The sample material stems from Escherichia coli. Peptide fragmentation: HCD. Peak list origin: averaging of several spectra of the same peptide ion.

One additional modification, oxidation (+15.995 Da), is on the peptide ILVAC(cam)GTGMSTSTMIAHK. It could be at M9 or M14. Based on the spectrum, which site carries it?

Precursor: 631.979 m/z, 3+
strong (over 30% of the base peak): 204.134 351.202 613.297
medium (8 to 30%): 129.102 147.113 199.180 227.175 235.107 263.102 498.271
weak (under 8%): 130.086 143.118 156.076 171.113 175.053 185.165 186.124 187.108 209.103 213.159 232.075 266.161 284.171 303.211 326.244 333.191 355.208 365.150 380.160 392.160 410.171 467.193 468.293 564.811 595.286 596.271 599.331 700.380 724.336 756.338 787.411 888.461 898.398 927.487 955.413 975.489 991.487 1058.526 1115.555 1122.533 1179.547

It sits on M9: ILVAC(cam)GTGM(ox)STSTMIAHK. A fit to y7 at 787.411, y8 at 888.461 and y9 at 975.489 is obtained with M9 and not with M14.

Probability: 99%
Peak identities:
m/z 129.10: y1-H2O
m/z 130.09: y1-NH3
m/z 147.11: y1
m/z 199.18: a2
m/z 227.18: b2
m/z 266.16: y2-H2O
m/z 284.17: y2
m/z 326.24: b3
m/z 355.21: y3
m/z 468.29: y4
m/z 599.33: y5
m/z 700.38: y6
m/z 787.41: y7
m/z 888.46: y8
m/z 975.49: y9
m/z 1058.53: y10-CH4SO
m/z 1115.56: y11-CH4SO
m/z 1122.53: y10
m/z 1179.55: y11